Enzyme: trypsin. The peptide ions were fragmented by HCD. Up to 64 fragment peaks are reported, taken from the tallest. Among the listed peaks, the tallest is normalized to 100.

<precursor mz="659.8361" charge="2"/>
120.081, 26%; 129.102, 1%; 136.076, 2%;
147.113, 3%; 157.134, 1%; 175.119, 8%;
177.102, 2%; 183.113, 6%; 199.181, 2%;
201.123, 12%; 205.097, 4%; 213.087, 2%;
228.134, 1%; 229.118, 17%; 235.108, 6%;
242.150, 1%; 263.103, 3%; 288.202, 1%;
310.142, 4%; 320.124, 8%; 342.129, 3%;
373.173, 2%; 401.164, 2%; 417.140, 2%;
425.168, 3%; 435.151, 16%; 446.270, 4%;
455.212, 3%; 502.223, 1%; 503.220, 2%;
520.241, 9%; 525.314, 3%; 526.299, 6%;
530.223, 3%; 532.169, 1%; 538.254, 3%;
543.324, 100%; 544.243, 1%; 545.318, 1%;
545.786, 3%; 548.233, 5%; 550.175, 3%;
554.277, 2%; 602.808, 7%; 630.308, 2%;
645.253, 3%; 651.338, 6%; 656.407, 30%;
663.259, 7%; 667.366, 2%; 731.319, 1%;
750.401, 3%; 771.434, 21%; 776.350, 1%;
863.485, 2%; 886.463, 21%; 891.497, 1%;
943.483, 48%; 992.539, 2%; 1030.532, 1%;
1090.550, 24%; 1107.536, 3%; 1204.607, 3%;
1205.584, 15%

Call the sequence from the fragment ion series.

Precursor m/z = 659.8361, charge = 2+, neutral mass = 1317.658 Da.

y series, reading in from the C-terminus, initial value water plus a proton (19.018):
y1 175.119: +156.101 = R
y2 288.202: +113.083 = L/I
y4 446.270: +158.068 = a gap that may be A + S, or G + T (this step gives no order)
y5 543.324: +97.054 = P
y6 656.407: +113.083 = L/I
y7 771.434: +115.027 = D
y8 886.463: +115.029 = D
y9 943.483: +57.020 = G
y10 1090.550: +147.067 = F
y11 1205.584: +115.034 = a mass that would fit D
Subtracting the last y ion from MH+: 113.08 = L/I

The b ions, taken from the N-terminus, build up from a proton (1.007):
b2 229.118: +228.111 = a gap that may be D + L/I, or E + V, or M + P (this step gives no order)
b 548.233: +319.115 = an unread stretch
b 663.259: +115.026 = D
b 776.350: +113.091 = L/I

Result: L<115.034>FGDDLP<158.068>LR, incomplete where a mass is shown. L is written for L/I.

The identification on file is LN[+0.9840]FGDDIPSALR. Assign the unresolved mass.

- N[+0.9840]: calculated 115.027, observed 115.034
- SA: calculated 158.069, observed 158.068
The whole peptide comes to 1317.656 Da, against 1317.658 measured.

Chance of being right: 99%
Peak labels:
- immonium F, 120.081
- y1, 175.119
- internal-FG-CO, 177.102
- a2, 201.123
- internal-FG, 205.097
- b2, 229.118
- internal-N[+0.9840]F-CO, 235.108
- internal-N[+0.9840]F, 263.103
- y2, 288.202
- internal-N[+0.9840]FG, 320.124
- internal-GDDI, 401.164
- internal-N[+0.9840]FGD, 435.151
- y4, 446.270
- a5, 520.241
- y5-H2O, 525.314
- y5-NH3, 526.299
- b5-H2O, 530.223
- y5, 543.324
- b5, 548.233
- b6-H2O, 645.253
- y6, 656.407
- b6, 663.259
- y7, 771.434
- b7, 776.350
- y8, 886.463
- y9, 943.483
- y10, 1090.550
- y11, 1205.584